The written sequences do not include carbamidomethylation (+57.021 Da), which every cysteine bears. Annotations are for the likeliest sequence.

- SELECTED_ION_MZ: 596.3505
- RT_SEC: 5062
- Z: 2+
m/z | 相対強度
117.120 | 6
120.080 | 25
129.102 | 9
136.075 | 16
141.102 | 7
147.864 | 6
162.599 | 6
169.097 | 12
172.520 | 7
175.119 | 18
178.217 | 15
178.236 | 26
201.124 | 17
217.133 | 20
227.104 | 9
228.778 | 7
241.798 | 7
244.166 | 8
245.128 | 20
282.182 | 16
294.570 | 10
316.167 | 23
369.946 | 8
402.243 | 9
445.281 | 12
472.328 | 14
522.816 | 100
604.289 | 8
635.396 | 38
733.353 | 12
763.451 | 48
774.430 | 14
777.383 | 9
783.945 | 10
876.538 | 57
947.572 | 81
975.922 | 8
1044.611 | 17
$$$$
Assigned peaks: y9++ (522.82) | y8+ (947.57) | y7+ (876.54) | y6+ (763.45) | y5+ (635.40) | imm. F (120.08) | b3+ (316.17) | a2+ (217.13) | b2+ (245.13) | y1+ (175.12) | y9+ (1044.61) | imm. Y (136.08) | PAL internal (282.18) | y4+ (472.33) | PA internal (169.10) | PA-CO internal (141.10)
Likeliest peptide: FPALQYLALR
Probability: 99%
Runners-up: none
Elemental formula: C58H90N14O13 | Theoretical neutral mass: 1190.6812 Da | Precursor error: +4.4 ppm | Matched intensity: 69% | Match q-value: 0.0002 | Neutral mass: 1190.686 Da | Order not fixed by the main ion series: L7-L9

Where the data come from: Protease: trypsin. For these measurements the instrument was Orbitrap Fusion Lumos and fragmentation was done by HCD.